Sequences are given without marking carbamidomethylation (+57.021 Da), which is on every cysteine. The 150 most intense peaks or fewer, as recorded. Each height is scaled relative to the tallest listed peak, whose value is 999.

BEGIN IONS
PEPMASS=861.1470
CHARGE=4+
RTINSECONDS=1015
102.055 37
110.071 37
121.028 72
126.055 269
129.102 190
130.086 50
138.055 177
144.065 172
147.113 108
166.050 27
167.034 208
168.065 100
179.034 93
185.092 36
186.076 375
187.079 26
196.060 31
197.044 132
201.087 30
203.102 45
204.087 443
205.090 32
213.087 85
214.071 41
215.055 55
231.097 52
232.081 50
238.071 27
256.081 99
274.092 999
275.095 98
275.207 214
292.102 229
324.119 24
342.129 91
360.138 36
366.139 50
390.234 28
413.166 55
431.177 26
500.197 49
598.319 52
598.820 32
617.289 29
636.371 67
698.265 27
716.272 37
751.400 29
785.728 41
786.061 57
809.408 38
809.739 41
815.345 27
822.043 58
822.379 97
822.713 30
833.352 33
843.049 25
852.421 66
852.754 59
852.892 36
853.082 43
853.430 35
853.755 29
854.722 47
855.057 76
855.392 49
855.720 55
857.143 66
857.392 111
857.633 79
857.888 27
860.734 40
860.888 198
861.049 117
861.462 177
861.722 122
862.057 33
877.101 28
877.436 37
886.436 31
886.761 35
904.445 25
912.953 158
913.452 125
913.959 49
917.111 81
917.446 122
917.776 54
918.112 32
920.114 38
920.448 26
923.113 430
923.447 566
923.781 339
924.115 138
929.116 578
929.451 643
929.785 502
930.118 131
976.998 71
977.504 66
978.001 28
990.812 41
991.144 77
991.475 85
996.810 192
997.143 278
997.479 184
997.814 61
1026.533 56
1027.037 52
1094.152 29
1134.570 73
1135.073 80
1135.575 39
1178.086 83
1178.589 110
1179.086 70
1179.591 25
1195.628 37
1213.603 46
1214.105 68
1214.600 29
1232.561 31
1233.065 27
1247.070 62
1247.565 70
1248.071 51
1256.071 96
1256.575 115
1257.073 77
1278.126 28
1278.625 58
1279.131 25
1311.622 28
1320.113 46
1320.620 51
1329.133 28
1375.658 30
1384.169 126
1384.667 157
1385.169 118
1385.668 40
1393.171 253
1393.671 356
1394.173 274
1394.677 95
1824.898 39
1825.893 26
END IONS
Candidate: ETEASSEVKPTSTQDTSQKDFVDKK and O-linked sugar of composition HexNAc1Hex1NeuAc1 (+656.228 Da), position not fixed by the fragments
Conf.: fairly high
Measured neutral mass: 3440.559 Da
Matched peaks: y1 147.113, y2 275.207, y3 390.234, y5 636.371, y6 751.400, y10 1195.628, y10^2 598.319, y16 1824.898, y16^2 912.953, y17^2 976.998, y18^2 1026.533, y20^2 1134.570, y21^2 1178.086, y21^3 785.728, y22^2 1213.603, y22^3 809.408, y23^2 1278.126, y23^3 852.421, b2 231.097, b3 360.138, b4 431.177, b8 833.352, b23^2 1256.071, b24^2 1320.113, y1-H2O 129.102, y1-NH3 130.086, b2-H2O 213.087, b3-H2O 342.129, b4-H2O 413.166, b5-H2O 500.197, b7-H2O 716.272, b8-H2O 815.345, b23-H2O^2 1247.070, a1 102.055, a2 203.102, oxonium HexNAc fragment 138.055, oxonium HexNAc fragment 144.065, oxonium HexNAc-2H2O 168.065, oxonium HexNAc-H2O 186.076, oxonium HexNAc 204.087, oxonium NeuAc-H2O 274.092, oxonium NeuAc 292.102, oxonium HexHexNAc 366.139, Y0^3 929.116, Y1^3 996.810, Y0^2 1393.171, internal EA 201.087, oxonium HexNAc-H2O 13C 187.079, oxonium HexNAc 13C 205.090, oxonium NeuAc-H2O 13C 275.095, y10^2 13C 598.820, y21^3 13C 786.061, y22^3 13C 809.739, y23^3 13C 852.754, y23^3 13C2 853.082, y16^2 13C 913.452, y16^2 13C2 913.959, Y0^3 13C 929.451, Y0^3 13C2 929.785, Y0^3 13C3 930.118, y17^2 13C 977.504, y17^2 13C2 978.001, Y1^3 13C 997.143, Y1^3 13C2 997.479, Y1^3 13C3 997.814, y18^2 13C 1027.037, y20^2 13C 1135.073, y20^2 13C2 1135.575, y21^2 13C 1178.589, y21^2 13C2 1179.086, y21^2 13C3 1179.591, y22^2 13C 1214.105, y22^2 13C2 1214.600, b23-H2O^2 13C 1247.565, b23-H2O^2 13C2 1248.071, b23^2 13C 1256.575, b23^2 13C2 1257.073, y23^2 13C 1278.625, y23^2 13C2 1279.131, b24^2 13C 1320.620, Y0^2 13C 1393.671, Y0^2 13C2 1394.173, Y0^2 13C3 1394.677, y16 13C 1825.893

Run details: Peptides were produced with trypsin as the protease. Mass spectrometer: Q Exactive HF-X.